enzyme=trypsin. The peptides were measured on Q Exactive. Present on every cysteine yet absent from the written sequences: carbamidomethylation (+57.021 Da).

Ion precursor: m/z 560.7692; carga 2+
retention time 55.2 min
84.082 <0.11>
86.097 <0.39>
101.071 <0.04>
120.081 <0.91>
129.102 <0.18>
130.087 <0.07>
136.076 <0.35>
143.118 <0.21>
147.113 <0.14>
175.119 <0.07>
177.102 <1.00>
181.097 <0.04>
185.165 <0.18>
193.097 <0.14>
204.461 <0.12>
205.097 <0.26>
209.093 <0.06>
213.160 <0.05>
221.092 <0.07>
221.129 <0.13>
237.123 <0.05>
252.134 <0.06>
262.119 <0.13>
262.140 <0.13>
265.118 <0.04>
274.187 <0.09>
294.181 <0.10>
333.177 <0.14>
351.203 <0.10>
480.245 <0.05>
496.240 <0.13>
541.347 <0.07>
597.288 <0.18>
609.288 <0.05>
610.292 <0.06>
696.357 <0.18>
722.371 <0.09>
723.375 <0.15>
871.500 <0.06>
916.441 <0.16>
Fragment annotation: [(147.113, "y1 +K"), (262.140, "y2 +D"), (333.177, "y3 +A"), (496.240, "y4 +Y"), (597.288, "y5 +T"), (696.357, "y6 +V"), (916.441, "y8 +GY"), (205.097, "b2 +GF"), (262.119, "b3 +G"), (129.102, "y1-H2O"), (130.087, "y1-NH3"), (177.102, "a2"), (193.097, "int GY-CO"), (221.092, "int GY"), (237.123, "int TY-CO"), (265.118, "int TY"), (84.082, "immonium K-NH3"), (120.081, "immonium F"), (136.076, "immonium Y")]
Interpretation: GFGYVTYADK
How sure: 0.99
Modified residues: none; Elemental formula: C53H73N11O16; Calculated mass: 1119.5237 Da; Error: +0.2 ppm; Bonds covered: 8 of 9; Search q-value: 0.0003; Residues the ladder does not order: G1-F2